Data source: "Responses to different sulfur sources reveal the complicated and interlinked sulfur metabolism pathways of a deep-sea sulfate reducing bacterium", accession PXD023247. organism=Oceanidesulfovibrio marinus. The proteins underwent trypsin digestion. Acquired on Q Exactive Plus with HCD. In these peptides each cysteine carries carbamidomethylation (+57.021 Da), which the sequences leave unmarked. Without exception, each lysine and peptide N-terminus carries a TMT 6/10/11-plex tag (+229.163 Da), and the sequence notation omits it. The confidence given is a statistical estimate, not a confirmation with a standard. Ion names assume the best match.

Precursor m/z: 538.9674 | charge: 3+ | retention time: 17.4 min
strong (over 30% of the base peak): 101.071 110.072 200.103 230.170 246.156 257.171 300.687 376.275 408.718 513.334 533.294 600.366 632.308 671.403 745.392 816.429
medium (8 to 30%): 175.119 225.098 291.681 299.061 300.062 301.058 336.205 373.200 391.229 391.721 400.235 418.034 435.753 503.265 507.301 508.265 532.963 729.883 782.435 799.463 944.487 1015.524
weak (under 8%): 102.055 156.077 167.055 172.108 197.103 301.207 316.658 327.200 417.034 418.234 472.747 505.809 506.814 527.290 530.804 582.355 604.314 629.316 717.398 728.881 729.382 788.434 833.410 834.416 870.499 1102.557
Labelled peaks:
Imm-Q 101.071
Imm-E 102.055
Imm-H 110.072
internal AQ-CO 172.108
internal SH-CO 197.103
internal AQ 200.103
internal SH 225.098
tag ion 230.170
y2++ 257.171
y3-H2O++ 291.681
y3++ 300.687
b1+ 301.207
y4-H2O++ 327.200
y4++ 336.205
y1+ 376.275
y5-H2O++ 391.229
y5-NH3++ 391.721
y5++ 400.235
y6++ 435.753
b3+ 503.265
y2+ 513.334
prec-H2O+++ 532.963
prec-NH3+++ 533.294
y3-H2O+ 582.355
y3+ 600.366
a4+ 604.314
b4+ 632.308
y4+ 671.403
a5+ 717.398
b5+ 745.392
y5-NH3+ 782.435
a6+ 788.434
y5+ 799.463
b6+ 816.429
y6+ 870.499
b7+ 944.487
b8+ 1015.524
b9+ 1102.557
Interpretation: ASDELAQASHK
Reliability: very high
Precursor mass error: +1.5 ppm | Matched intensity: 79% | Cleavages seen: 9 of 10 | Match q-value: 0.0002 | Taxon: Oceanidesulfovibrio marinus | Order not shown by the fragments: S2-D3